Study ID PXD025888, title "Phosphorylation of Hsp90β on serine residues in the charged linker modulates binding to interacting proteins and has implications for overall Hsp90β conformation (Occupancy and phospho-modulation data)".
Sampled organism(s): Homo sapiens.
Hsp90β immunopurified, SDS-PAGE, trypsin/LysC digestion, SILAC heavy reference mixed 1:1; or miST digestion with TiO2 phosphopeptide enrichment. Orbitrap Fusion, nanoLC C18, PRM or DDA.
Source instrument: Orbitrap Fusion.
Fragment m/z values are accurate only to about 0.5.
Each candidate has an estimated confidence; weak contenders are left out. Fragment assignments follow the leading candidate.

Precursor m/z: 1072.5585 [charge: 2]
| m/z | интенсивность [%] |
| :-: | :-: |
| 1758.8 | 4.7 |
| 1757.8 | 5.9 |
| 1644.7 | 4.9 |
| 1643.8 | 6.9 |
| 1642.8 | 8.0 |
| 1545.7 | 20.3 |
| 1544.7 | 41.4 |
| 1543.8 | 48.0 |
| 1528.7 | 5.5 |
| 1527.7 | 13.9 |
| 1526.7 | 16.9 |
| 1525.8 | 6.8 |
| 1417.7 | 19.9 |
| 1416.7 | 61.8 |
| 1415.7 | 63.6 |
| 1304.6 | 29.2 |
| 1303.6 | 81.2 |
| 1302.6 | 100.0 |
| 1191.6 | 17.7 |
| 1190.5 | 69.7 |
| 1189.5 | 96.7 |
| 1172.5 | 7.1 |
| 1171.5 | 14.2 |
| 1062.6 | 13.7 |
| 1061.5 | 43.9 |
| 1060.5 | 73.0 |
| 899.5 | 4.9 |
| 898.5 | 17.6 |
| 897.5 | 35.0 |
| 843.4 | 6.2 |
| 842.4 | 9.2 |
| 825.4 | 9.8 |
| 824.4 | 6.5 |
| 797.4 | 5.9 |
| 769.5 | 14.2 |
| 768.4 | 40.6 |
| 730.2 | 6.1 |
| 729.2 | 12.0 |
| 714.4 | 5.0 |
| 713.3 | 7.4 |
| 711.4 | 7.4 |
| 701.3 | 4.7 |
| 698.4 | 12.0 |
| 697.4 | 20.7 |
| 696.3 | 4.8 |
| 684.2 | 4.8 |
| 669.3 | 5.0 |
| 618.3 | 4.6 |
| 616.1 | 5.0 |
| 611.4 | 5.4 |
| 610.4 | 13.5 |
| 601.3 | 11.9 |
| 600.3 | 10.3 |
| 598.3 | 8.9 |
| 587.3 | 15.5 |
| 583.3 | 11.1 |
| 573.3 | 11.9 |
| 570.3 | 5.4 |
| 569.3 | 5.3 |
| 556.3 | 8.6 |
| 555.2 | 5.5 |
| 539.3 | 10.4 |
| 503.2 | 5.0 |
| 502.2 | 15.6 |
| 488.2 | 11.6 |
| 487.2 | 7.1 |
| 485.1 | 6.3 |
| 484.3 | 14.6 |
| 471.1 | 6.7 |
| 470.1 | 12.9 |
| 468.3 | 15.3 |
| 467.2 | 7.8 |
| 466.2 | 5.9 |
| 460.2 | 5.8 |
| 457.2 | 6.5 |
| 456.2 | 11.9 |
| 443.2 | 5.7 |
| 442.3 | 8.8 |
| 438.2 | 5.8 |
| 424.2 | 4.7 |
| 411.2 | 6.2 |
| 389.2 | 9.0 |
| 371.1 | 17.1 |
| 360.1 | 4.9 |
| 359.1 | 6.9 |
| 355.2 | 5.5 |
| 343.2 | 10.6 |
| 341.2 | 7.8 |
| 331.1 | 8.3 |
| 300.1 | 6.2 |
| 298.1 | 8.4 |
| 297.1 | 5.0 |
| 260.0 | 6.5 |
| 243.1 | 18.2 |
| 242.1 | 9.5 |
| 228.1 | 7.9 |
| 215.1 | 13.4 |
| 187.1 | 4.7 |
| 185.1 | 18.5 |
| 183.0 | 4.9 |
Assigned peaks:
m/z 185.1: y1 +R[Label:13C(6)15N(4)]
m/z 298.1: y2 +I
m/z 411.2: y3 +L
m/z 468.3: y4 +G
m/z 539.3: y5 +A
m/z 610.4: y6 +A
m/z 697.4: y7 +S
m/z 768.4: y8 +A
m/z 897.5: y9 +E
m/z 1060.5: y10 +Y
m/z 1189.5: y11 +E
m/z 1302.6: y12 +L
m/z 1415.7: y13 +L
m/z 1543.8: y14 +Q
m/z 1642.8: y15 +V
m/z 1757.8: y16 +D
m/z 243.1: b2 +LE
m/z 300.1: b3 +G
m/z 502.2: b5 +SD
m/z 601.3: b6 +V
m/z 729.2: b7 +Q
m/z 842.4: b8 +L
m/z 1171.5: y11-H2O
m/z 1525.8: y14-H2O
m/z 1526.7: y14-NH3
m/z 484.3: b5-H2O
m/z 583.3: b6-H2O
m/z 711.4: b7-H2O
m/z 824.4: b8-H2O
m/z 825.4: b8-NH3
m/z 215.1: a2
m/z 359.1: a4
m/z 573.3: a6
m/z 701.3: a7
m/z 503.2: b5 M+1
m/z 611.4: y6 M+1
m/z 698.4: y7 M+1
m/z 730.2: b7 M+1
m/z 769.5: y8 M+1
m/z 843.4: b8 M+1
m/z 898.5: y9 M+1
m/z 1061.5: y10 M+1
m/z 1190.5: y11 M+1
m/z 1303.6: y12 M+1
m/z 1416.7: y13 M+1
m/z 1527.7: y14-NH3 M+1
m/z 1544.7: y14 M+1
m/z 1643.8: y15 M+1
m/z 1758.8: y16 M+1
Top candidate: LEGSDVQLLEYEASAAGLIR[Label:13C(6)15N(4)] (secure, 99%)
PTMs: a heavy SILAC label on R20; Precursor error: -0.6 ppm; Backbone bonds with an ion: 18 of 19; Protein's organism: Homo sapiens; Observed mass: 2143.102 Da; Residues whose order the peaks leave open: L1-E2